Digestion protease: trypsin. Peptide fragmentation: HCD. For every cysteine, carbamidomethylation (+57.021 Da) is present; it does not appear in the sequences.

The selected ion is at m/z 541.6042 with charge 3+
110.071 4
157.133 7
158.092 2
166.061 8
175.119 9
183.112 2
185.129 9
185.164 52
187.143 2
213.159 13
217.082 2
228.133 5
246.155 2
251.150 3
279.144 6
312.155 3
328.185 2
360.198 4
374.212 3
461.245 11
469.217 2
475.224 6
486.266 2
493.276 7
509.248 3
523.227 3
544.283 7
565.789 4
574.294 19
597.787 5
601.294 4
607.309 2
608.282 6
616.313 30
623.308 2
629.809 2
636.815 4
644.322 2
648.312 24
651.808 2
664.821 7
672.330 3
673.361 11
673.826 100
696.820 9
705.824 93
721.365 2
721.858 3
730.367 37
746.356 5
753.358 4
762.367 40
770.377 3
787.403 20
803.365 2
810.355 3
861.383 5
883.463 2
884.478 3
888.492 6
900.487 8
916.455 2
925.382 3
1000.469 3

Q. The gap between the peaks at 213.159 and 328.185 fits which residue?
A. The residue matching the gap of 115.026 is aspartate (D), residue mass 115.027.

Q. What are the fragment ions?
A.
* 158.092 = y1-NH3
* 175.119 = y1
* 185.164 = a2
* 213.159 = b2
* 217.082 = internal DT
* 246.155 = y2
* 328.185 = b3
* 374.212 = y3
* 461.245 = y4
* 486.266 = internal DTLR
* 544.283 = y5-CH4SO
* 565.789 = y10-CH4SO++
* 597.787 = y10++
* 608.282 = y5
* 616.313 = y11-CH4SO++
* 648.312 = y11++
* 673.826 = y12-CH4SO++
* 696.820 = y12-H2O++
* 705.824 = y12++
* 730.367 = y13-CH4SO++
* 746.356 = y7-CH4SO
* 753.358 = y13-H2O++
* 762.367 = y13++
* 810.355 = y7
* 861.383 = y8-CH4SO
* 884.478 = b8
* 925.382 = y8

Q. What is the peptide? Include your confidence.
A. VLDTLRDAMM(+15.99)SQAR
Confidence: probable

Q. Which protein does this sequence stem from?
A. Protein O-mannose kinase (POMK, Q9H5K3), residues 334 to 347.

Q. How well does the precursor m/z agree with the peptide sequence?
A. Expected m/z 541.6045; deviation -0.5 ppm.

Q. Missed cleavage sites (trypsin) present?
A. 1 left uncut: after R6.